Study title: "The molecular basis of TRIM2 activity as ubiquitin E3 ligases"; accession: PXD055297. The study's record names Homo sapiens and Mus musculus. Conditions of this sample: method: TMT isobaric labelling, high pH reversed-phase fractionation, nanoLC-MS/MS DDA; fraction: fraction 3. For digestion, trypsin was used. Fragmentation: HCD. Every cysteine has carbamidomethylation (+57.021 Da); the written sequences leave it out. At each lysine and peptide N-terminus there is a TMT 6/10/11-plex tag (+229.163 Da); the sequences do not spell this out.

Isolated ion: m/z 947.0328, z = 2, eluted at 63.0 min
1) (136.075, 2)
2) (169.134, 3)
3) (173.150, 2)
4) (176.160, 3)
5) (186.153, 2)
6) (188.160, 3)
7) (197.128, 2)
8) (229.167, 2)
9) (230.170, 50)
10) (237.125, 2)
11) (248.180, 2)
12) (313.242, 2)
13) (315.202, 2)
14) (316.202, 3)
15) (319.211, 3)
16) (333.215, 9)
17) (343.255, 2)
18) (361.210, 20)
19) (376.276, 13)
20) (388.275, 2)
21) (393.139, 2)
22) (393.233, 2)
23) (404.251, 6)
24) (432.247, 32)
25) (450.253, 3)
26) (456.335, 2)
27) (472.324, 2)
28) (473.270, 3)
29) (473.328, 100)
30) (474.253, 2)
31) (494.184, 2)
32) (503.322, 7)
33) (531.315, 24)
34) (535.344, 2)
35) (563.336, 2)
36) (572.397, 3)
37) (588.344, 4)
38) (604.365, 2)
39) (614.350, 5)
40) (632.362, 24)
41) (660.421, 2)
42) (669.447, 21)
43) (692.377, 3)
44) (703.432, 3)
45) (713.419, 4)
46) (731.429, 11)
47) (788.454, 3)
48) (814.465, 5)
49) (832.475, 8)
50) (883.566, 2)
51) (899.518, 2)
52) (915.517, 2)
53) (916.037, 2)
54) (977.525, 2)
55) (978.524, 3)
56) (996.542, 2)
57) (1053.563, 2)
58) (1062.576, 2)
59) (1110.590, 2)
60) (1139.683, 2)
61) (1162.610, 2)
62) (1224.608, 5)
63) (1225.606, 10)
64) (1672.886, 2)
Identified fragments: y1 (376.276) | y2 (473.328) | y3 (572.397) | y4 (669.447) | b1 (361.210) | b2 (432.247) | b3 (531.315) | b4 (632.362) | b5 (731.429) | b6 (832.475) | b10 (1224.608) | b4-H2O (614.350) | b5-H2O (713.419) | b6-H2O (814.465) | b7-H2O (977.525) | a1 (333.215) | a2 (404.251) | a3 (503.322) | a4 (604.365) | a5 (703.432) | internal PV-CO (169.134) | internal PV (197.128) | internal YGGD (393.139) | imm. Y (136.075) | intact tag (230.170)
Top hit: MAVTVTYGGDPVPK
Est. probability: 99%
PTMs: only the fixed ones | Elemental formula: C80[13C]8H143N17[15N]2O24S | Share of listed intensity explained: 79% | Backbone bonds with an ion: 10 of 13 | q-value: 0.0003 | Specificity: one end was not made by the enzyme